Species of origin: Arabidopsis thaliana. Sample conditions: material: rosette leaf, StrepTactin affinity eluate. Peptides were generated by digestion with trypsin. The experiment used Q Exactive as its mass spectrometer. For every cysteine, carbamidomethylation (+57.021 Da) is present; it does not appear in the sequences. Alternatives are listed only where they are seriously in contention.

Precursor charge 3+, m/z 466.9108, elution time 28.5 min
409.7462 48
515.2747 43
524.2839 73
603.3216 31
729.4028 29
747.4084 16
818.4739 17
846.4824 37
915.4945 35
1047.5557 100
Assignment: KLRDFSVSNWF
Match confidence: high, 90%
Also possible: nothing close
Chemical formula: C66H95N17O17
Precursor mass error: +1.0 ppm
Intensity explained: 78%
Bond coverage: 3 of 10
Observed mass: 1397.711 Da
Ions assigned: b6+ = 747.4084 | b7+ +V = 846.4824 | b9+ +SN = 1047.5557 | b9++ = 524.2839 | b6-H2O+ = 729.4028 | b8-H2O+ = 915.4945 | b9-H2O++ = 515.2747